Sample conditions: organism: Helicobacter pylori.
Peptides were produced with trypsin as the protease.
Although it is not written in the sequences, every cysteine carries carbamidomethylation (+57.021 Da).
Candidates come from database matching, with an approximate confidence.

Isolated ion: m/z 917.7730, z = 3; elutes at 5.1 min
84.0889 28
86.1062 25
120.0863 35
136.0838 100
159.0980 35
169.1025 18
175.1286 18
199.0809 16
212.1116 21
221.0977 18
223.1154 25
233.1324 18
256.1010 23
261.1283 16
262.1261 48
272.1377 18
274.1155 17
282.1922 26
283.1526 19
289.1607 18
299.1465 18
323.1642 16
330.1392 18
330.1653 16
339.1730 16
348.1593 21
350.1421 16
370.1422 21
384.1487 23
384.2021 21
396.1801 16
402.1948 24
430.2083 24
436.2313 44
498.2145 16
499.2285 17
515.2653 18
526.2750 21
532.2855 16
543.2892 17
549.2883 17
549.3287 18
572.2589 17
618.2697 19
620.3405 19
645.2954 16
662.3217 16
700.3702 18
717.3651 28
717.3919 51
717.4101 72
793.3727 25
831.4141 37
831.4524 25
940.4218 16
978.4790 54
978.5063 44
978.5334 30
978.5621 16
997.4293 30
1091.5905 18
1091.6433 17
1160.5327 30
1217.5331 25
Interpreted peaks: 289.1607 is y2; 436.2313 is y3; 549.3287 is y4; 620.3405 is y5; 717.4101 is y6; 831.4524 is y7; 978.5063 is y8; 1091.5905 is y9; 515.2653 is b5; 662.3217 is b6; 793.3727 is b7; 940.4218 is b8; 997.4293 is b9; 499.2285 is b9++; 1160.5327 is b10; 1217.5331 is b11; 272.1377 is y2-NH3; 532.2855 is y4-NH3; 700.3702 is y6-NH3; 169.1025 is b2-NH3; 384.2021 is b4-NH3; 498.2145 is b5-NH3; 645.2954 is b6-NH3; 323.1642 is b6-NH3++; 572.2589 is b10-NH3++; 330.1392 is internal-SQN; 430.2083 is internal-FNPA; 543.2892 is internal-PAIFN
Sequence: KGSQNFMFGYGAGTDVLFNPAIFNR
Reliability: 0.99
Mods: none; Elemental formula: C126H183N33O35S; Precursor mass error: -11.0 ppm; Bond coverage: 15 of 24; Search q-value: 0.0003; Protein: Outer membrane protein HorB putative signal peptide (NCTC13338_01377, A0A377ISC8); Position in protein: 159-183; Taxon: Helicobacter pylori